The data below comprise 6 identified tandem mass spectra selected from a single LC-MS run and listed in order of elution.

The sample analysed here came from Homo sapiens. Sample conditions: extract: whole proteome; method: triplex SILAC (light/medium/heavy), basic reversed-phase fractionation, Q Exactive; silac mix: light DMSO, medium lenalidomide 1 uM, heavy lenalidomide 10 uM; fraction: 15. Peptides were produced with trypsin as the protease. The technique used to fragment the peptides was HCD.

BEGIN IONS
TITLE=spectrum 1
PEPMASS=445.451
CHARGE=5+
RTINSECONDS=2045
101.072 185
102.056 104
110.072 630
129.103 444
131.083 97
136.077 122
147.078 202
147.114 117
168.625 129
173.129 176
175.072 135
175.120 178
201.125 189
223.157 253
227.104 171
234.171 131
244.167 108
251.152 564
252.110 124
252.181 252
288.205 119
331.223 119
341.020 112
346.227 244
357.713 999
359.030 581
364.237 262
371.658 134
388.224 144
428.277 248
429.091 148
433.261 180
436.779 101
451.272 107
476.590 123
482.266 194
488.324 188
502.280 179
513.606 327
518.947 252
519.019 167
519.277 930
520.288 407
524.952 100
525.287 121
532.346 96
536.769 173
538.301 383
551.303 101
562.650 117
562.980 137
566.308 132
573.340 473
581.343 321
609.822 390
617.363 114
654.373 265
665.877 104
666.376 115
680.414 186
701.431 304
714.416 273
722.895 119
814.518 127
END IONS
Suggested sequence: HLISSLQNHNHQLKGEVLR - 0.99
Calculated mass: 2222.2032 Da
Intensity explained: 38%
Source protein: E3 ubiquitin-protein ligase BRE1A (RNF20, Q5VTR2)
Species: Homo sapiens
Measured neutral mass: 2222.219 Da
Ion assignments:
imm(Q)	101.072
imm(E)	102.056
imm(H)	110.072
y1	175.120
a2	223.157
b2	251.152
y2	288.205
b3-H2O	346.227
b3	364.237
b4-H2O	433.261
b4	451.272
y12^3	482.266
b5-H2O	520.288
y13^3	524.952
y13^3+i	525.287
b5	538.301
y14^3	562.650
y14^3+i	562.980
y5	573.340
y11^2	665.877
y11^2+i	666.376
y6	701.431
y12^2	722.895
y7	814.518

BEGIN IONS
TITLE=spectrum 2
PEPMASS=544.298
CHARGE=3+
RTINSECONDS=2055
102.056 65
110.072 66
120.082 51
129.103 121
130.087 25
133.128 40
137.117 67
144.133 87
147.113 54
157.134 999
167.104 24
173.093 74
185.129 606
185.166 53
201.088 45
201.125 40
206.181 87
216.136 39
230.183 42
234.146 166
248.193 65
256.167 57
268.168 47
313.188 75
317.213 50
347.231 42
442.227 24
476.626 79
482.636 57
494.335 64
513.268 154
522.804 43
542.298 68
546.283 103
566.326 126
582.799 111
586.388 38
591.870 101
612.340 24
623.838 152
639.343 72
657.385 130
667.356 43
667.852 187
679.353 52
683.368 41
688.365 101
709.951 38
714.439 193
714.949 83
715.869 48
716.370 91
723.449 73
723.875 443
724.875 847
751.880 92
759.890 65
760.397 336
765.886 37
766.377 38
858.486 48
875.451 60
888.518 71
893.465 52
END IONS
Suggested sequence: ALAEN[+0.9840]SGVKANEVISK - 0.99
Calculated mass: 1629.8574 Da
Intensity explained: 42%
Source protein: T-complex protein 1 subunit theta (CCT8, P50990)
Species: Homo sapiens
Measured neutral mass: 1629.872 Da
Ion assignments:
imm(E)	102.056
y1-H2O	129.103
y1-NH3	130.087
y1	147.113
a2	157.134
b2	185.129
y2-H2O	216.136
y2	234.146
b3	256.167
y3	347.231
y10^2	522.804
y11^2	566.326
y12^2	623.838
y13-H2O^2	679.353
y13^2	688.365
y14^2	723.875
y8	888.518

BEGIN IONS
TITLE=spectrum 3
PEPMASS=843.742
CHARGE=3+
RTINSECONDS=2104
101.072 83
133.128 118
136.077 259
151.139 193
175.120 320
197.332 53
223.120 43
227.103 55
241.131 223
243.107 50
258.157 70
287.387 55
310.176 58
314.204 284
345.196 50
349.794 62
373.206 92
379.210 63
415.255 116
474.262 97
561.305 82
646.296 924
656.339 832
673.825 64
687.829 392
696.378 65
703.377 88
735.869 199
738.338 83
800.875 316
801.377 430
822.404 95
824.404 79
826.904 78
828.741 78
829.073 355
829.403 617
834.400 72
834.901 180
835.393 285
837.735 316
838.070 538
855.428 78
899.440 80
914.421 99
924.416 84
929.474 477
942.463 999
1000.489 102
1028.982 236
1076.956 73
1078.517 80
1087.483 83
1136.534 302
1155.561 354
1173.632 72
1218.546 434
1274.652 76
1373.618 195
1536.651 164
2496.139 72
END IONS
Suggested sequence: TRSWDSSSPVDRPEPEAASPTTR - 0.90
Calculated mass: 2528.1892 Da
Intensity explained: 57%
Source protein: Zinc finger C3HC-type protein 1 (ZC3HC1, Q86WB0)
Species: Homo sapiens
Measured neutral mass: 2528.204 Da
Ion assignments:
y1	175.120
internal-PE	227.103
b2-NH3	241.131
b2	258.157
y5	561.305
b5	646.296
y12^2	656.339
b12^2	687.829
y7	703.377
b14^2	800.875
b14^2+i	801.377
p-H2O^3	837.735
p-NH3^3	838.070
y16^2	855.428
y9	929.474
y18^2	942.463
y21^2	1136.534
y11	1155.561
b11	1218.546

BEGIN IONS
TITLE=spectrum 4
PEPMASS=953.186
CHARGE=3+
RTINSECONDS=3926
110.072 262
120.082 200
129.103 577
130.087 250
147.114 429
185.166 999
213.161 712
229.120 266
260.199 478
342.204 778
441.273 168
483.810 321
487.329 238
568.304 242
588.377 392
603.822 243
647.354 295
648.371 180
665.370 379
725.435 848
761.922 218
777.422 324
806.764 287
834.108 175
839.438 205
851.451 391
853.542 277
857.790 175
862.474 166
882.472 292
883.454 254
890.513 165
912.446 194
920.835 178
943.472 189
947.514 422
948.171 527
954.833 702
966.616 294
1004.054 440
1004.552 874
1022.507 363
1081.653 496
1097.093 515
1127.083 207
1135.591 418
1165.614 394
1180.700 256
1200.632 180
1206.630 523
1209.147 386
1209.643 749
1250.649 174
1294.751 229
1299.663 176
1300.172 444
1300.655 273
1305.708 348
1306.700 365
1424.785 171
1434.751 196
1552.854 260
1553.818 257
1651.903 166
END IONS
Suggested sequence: VIEVSHWGNIAVEENVDLKHTGAVLK - 0.99
Calculated mass: 2856.5134 Da
Intensity explained: 78%
Source protein: Dolichyl-diphosphooligosaccharide--protein glycosyltransferase subunit 1 (RPN1, P04843)
Species: Homo sapiens
Measured neutral mass: 2856.536 Da
Ion assignments:
imm(H)	110.072
y1-H2O	129.103
y1-NH3	130.087
y1	147.114
a2	185.166
b2	213.161
internal-EV	229.120
y2	260.199
b3	342.204
b4	441.273
y9^2	483.810
y5	487.329
b10^2	568.304
y6	588.377
b11^2	603.822
b6-H2O	647.354
b6	665.370
y7	725.435
b7	851.451
y8	853.542
y24^3	882.472
p-NH3^3	947.514
y9	966.616
y19^2	1004.054
y19^2+i	1004.552
b9	1022.507
y10	1081.653
y20^2	1097.093
b20-NH3^2	1127.083
b10	1135.591
y21^2	1165.614
y11	1180.700
y22-NH3^2	1200.632
b11	1206.630
y22^2	1209.147
y22^2+i	1209.643
y12	1294.751
b24^2	1299.663
b24^2+i	1300.172
b12	1305.708
b12+i	1306.700
b13	1434.751
y14	1552.854
y15	1651.903

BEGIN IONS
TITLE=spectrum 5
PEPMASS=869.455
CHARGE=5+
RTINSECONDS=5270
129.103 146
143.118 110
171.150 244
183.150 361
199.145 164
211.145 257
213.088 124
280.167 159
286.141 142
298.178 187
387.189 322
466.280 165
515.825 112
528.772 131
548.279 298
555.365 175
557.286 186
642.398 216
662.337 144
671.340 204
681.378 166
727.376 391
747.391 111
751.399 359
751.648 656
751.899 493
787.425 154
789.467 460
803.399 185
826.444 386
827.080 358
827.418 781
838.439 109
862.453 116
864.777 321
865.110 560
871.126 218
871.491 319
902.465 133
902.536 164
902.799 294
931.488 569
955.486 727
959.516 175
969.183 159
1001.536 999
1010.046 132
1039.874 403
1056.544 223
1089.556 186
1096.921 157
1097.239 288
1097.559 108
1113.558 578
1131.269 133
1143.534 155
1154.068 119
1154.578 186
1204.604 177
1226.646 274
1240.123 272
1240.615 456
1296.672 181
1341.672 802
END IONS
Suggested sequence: VVQREDVETGLDPLSLLATEC[+57.0215]TGGKTPDSEDKLFSPVIAR - 0.99
Calculated mass: 4342.2002 Da
Intensity explained: 81%
Source protein: DENN domain-containing protein 4C (DENND4C, Q5VZ89)
Species: Homo sapiens
Measured neutral mass: 4342.239 Da
Ion assignments:
a2	171.150
internal-PL-CO	183.150
b2	199.145
internal-PL	211.145
internal-DP	213.088
internal-PLS-H2O	280.167
internal-GLD	286.141
internal-PLS	298.178
internal-VETG	387.189
b4-NH3	466.280
y9^2	515.825
b9^2	528.772
b10-H2O^2	548.279
y5	555.365
b10^2	557.286
y6	642.398
b12-H2O^2	662.337
b12^2	671.340
y12^2	681.378
b6	727.376
y14^2	787.425
y7	789.467
y22^3	803.399
b7	826.444
y23^3	827.080
y23^3+i	827.418
y24^3	864.777
y24^3+i	865.110
y25^3	902.465
y8	902.536
y25^3+i	902.799
y26^3	931.488
b8	955.486
b18-H2O^2	959.516
y27^3	969.183
y28^3	1001.536
b19-H2O^2	1010.046
y29^3	1039.874
b9	1056.544
y20^2	1089.556
b10	1113.558
y21^2	1154.068
b21-H2O^2	1154.578
y22^2	1204.604
b11	1226.646
y23^2	1240.123
y23^2+i	1240.615
y24^2	1296.672
b12	1341.672

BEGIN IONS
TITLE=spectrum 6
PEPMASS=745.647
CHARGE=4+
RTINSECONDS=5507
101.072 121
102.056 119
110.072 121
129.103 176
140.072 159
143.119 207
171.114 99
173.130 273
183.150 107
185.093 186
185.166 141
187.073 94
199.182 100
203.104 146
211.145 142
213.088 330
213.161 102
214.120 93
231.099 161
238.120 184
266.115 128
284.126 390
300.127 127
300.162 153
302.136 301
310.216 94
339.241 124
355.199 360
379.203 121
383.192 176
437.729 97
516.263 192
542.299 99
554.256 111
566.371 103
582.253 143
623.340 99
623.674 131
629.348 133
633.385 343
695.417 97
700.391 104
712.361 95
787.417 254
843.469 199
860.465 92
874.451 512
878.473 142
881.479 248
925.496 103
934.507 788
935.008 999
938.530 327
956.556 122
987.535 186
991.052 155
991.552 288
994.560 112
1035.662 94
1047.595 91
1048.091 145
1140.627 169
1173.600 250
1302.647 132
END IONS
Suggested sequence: ETAVNGQGELIPLKNIEGELSSAIHMTK - 0.99
Calculated mass: 2978.5383 Da
Intensity explained: 68%
Source protein: Bridge-like lipid transfer protein family member 3A (BLTP3A, Q6BDS2)
Species: Homo sapiens
Measured neutral mass: 2978.559 Da
Ion assignments:
imm(Q)	101.072
a1	102.056
imm(H)	110.072
y1-H2O	129.103
internal-AV-CO	143.119
internal-AV	171.114
internal-IP-CO	183.150
internal-GE	187.073
a2	203.104
internal-IP	211.145
b2-H2O	213.088
internal-VN	214.120
b2	231.099
b3-H2O	284.126
b3	302.136
internal-PLK	339.241
y3	379.203
b4-H2O	383.192
y8^2	437.729
y4	516.263
b6-H2O	554.256
internal-PLKNI	566.371
y17^3	623.340
y17^3+i	623.674
y5	629.348
internal-PLKNIE	695.417
y6	700.391
y7	787.417
y24^3	860.465
y8	874.451
y17-H2O^2	925.496
y17^2	934.507
y17^2+i	935.008
y9	987.535
y18^2	991.052
y18^2+i	991.552
y19^2	1047.595
y19^2+i	1048.091
y21^2	1140.627
y11	1173.600
y12	1302.647